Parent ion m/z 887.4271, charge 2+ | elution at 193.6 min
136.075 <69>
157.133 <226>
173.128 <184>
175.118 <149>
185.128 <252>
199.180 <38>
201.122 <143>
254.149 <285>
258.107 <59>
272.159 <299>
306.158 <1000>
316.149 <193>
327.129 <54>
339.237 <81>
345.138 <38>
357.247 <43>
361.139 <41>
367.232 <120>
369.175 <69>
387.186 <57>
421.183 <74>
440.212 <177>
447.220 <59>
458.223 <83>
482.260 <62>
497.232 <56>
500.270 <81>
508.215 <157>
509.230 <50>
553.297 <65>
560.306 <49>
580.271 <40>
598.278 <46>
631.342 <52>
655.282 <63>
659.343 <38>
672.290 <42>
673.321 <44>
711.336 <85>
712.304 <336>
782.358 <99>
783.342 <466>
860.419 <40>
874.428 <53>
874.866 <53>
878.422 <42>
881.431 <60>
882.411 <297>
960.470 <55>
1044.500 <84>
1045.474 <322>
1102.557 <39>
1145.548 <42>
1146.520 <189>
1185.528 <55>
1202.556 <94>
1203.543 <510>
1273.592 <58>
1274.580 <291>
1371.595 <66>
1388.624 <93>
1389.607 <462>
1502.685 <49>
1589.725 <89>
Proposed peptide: ALSIDAGTYVAGFSN[Deamidated]MR
Certainty: 99%
Chemical formula: C77H120N20O26S | Matched intensity: 78% | Bonds covered: 15 of 16 | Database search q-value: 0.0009 | Measured neutral mass: 1772.840 Da | Stretches of unproven order: A1-L2
Peak identities: y1 +R (175.118) | y2 +M (306.158) | y3 +N[Deamidated] (421.183) | y4 +S (508.215) | y5 +F (655.282) | y6 +G (712.304) | y7 +A (783.342) | y8 +V (882.411) | y9 +Y (1045.474) | y10 +T (1146.520) | y11 +G (1203.543) | y12 +A (1274.580) | y13 +D (1389.607) | y14 +I (1502.685) | y15 +S (1589.725) | b2 +AL (185.128) | b3 +S (272.159) | b5 +ID (500.270) | y11-H2O (1185.528) | y13-H2O (1371.595) | b3-H2O (254.149) | b4-H2O (367.232) | b5-H2O (482.260) | b6-H2O (553.297) | b9-H2O (874.428) | a2 (157.133) | parent-H2O^2 (878.422) | int. LS-CO (173.128) | int. LS (201.122) | int. SID (316.149) | int. DAGT (345.138) | int. SIDA (387.186) | immonium Y (136.075)

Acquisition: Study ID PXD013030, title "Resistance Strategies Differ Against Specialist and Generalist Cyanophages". Sample details: organism: Synechococcus; treatment: cyanophage infection. Proteins were subjected to digestion with trypsin. The mass spectrometer used was Q Exactive, with HCD as the fragmentation method.